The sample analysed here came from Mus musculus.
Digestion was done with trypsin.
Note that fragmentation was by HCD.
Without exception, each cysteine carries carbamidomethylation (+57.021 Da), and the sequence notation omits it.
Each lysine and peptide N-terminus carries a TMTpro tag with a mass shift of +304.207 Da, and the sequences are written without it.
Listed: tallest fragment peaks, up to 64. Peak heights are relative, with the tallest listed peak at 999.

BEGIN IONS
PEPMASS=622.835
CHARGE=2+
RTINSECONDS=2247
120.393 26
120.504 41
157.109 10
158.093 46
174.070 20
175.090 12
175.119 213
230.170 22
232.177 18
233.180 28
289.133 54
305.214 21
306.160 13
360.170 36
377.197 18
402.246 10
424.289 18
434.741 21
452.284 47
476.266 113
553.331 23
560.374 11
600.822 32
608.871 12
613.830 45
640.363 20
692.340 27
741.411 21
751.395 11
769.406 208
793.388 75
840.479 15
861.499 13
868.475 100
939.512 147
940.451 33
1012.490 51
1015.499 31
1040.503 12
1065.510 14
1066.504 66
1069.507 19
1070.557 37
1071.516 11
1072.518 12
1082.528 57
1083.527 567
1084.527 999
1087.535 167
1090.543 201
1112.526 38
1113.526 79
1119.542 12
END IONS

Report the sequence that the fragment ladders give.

The precursor ion (m/z 622.835, charge 2+) has a neutral mass of 1243.655 Da.

For the y series, read from the C-terminus and start from water plus a proton (19.018):
y1 175.119: +156.101 = R
y2 306.160: +131.041 = M
y3 377.197: +71.037 = A
y4 476.266: +99.069 = V
y6 692.340: +216.074 = a gap that could be D + T, or E + S
y7 793.388: +101.048 = T
What remains between the final y ion and the whole peptide (MH+)? 451.27 = F with the terminal +304.21

b ions, from the N-terminus, starting at a proton (1.007):
b1 452.284: +451.277 = F with the terminal +304.21
b2 553.331: +101.047 = T
b3 640.363: +87.032 = S
b4 769.406: +129.043 = E
b5 868.475: +99.069 = V
b6 939.512: +71.037 = A
b7 1070.557: +131.045 = M
From the last b ion up to MH+ less water: 156.10 = R

Calculated mass 1243.656 Da; matched peptide FTSEVAMR.

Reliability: near certain, 99%
Peak assignments: y1 = 175.119; b4 = 769.406; b6 = 939.512; y4 = 476.266; b5 = 868.475; y7 = 793.388; y2-NH3 = 289.133; b1 = 452.284; y1-NH3 = 158.093; parent-H2O++ = 613.830; b7 = 1070.557; y3-NH3 = 360.170; y6 = 692.340; b2 = 553.331; intact tag = 305.214; a4 = 741.411; b3 = 640.363; y3 = 377.197; a1 = 424.289; a5 = 840.479; y2 = 306.160; b4-H2O = 751.395; y1-H2O = 157.109